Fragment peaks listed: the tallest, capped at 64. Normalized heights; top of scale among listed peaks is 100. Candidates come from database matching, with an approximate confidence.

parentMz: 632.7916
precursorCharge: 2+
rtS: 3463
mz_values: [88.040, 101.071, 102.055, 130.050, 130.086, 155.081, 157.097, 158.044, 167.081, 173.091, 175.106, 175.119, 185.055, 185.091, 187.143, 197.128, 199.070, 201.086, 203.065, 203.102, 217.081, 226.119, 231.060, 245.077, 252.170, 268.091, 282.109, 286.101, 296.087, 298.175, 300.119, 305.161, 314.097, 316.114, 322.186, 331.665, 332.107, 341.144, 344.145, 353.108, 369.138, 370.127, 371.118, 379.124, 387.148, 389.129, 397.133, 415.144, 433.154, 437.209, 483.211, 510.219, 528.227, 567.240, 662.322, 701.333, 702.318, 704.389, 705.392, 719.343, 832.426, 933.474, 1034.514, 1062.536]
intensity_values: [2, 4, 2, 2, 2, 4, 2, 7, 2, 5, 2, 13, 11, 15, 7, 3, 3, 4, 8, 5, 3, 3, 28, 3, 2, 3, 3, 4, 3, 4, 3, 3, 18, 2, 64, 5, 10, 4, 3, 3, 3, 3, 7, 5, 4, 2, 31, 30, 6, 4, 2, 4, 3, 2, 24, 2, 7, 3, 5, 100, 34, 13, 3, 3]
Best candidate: N[+0.9840]DTTIGPQDFR (confidence 0.99)
Mods: deamidation on N1
Formula: C53H81N15O21
Intensity explained: 73%
Protein's organism: Nitrospira moscoviensis
Neutral mass: 1263.569 Da
Order not fixed by the main ion series: N1-D2, P7-Q8
Peak assignments:
175.119 y1
322.186 y2
437.209 y3
662.322 y5
331.665 y5++
719.343 y6
832.426 y7
933.474 y8
1034.514 y9
231.060 b2
332.107 b3
433.154 b4
305.161 y2-NH3
701.333 y6-H2O
702.318 y6-NH3
314.097 b3-H2O
415.144 b4-H2O
528.227 b5-H2O
88.040 a1
203.065 a2
155.081 int GP
175.106 int TT-CO
185.091 int TT-H2O
199.070 int DT-H2O
203.102 int TT
217.081 int DT
226.119 int PQ
341.144 int PQD
101.071 imm Q

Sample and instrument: The sample was sourced from Nitrospira moscoviensis. Experimental condition: run type: fraction series; strain: M-1; genome: NZ_CP011801.1; material: cells; medium: NOB mineral salts medium with nitrite; setting: membrane bioreactor, steady state; extract: soluble protein fraction, high pH reversed-phase fractionated; fraction: high pH fraction 2. Proteins were digested with trypsin. Spectrometer: Q Exactive.